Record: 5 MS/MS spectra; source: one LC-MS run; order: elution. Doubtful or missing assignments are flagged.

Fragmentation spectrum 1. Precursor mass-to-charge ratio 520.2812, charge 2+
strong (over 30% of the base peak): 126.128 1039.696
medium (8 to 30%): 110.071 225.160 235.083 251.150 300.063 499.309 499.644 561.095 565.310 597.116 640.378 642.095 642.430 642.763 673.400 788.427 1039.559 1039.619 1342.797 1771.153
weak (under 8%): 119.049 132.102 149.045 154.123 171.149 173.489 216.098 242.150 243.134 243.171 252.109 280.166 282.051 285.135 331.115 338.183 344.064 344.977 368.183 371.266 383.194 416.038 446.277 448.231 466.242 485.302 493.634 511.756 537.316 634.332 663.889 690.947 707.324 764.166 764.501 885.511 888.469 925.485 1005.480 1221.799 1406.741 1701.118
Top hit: IHSQVSQQL
P(correct): 90%
Matched peaks:
565.310 → b5
110.071 → imm. H
251.150 → b2
1039.559 → p
466.242 → b4
537.316 → a5
243.134 → y2-NH3
242.150 → y2-H2O
634.332 → b6-H2O
448.231 → b4-H2O
338.183 → b3
132.102 → y1

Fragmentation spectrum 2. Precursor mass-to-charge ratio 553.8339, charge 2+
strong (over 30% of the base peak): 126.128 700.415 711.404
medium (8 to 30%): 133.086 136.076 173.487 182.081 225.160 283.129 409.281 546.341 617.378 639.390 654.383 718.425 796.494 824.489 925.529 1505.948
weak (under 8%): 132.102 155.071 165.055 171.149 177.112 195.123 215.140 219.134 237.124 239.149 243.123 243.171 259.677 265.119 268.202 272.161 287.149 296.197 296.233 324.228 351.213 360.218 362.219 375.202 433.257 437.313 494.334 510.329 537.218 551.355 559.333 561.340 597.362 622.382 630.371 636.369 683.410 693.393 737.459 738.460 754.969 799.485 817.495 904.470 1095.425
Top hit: unidentified

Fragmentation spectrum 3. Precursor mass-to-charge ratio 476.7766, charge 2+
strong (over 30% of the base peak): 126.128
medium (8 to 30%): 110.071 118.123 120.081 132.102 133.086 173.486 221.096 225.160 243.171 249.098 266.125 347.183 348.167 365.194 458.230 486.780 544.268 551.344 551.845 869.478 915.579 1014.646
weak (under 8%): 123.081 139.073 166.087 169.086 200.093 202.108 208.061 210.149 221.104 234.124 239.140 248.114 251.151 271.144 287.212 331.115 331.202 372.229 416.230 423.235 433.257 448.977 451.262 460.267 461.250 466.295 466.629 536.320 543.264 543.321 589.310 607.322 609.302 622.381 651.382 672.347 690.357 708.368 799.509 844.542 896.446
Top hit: LHLETNIL
P(correct): 85%
Not ruled out: QHVIETLI, probability 10%
Matched peaks (first sequence):
110.071 → imm. H
132.102 → y1
708.368 → b6
251.151 → b2
690.357 → b6-H2O

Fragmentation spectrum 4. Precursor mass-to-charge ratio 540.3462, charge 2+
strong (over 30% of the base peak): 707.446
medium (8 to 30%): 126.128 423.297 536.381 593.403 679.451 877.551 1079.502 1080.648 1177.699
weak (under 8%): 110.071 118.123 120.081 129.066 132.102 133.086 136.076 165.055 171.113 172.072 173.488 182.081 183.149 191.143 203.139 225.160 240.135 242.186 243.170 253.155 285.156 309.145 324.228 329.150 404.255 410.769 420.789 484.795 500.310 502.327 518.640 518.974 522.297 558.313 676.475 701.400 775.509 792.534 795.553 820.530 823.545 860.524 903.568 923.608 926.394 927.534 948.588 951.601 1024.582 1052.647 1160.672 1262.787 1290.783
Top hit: no reliable match

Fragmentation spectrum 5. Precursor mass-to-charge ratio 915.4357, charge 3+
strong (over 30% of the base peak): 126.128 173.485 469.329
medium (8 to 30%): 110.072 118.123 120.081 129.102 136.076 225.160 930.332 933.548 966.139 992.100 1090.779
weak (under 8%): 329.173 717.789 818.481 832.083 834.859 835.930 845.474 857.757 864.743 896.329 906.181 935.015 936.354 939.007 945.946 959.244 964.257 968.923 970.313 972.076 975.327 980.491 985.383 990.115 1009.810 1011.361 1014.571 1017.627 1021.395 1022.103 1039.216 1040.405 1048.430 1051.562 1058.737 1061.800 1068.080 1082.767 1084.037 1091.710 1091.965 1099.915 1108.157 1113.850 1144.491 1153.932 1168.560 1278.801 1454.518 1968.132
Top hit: no reliable match

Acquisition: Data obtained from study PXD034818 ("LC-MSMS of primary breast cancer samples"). Sampled organism(s): Homo sapiens. Experimental condition: material: primary breast tumour tissue; clinical group: breast cancer; treatment: none (no chemotherapy before resection); extract: MHC class I-associated peptides. Measurement was carried out with no protease digestion. The instrument was Orbitrap Fusion.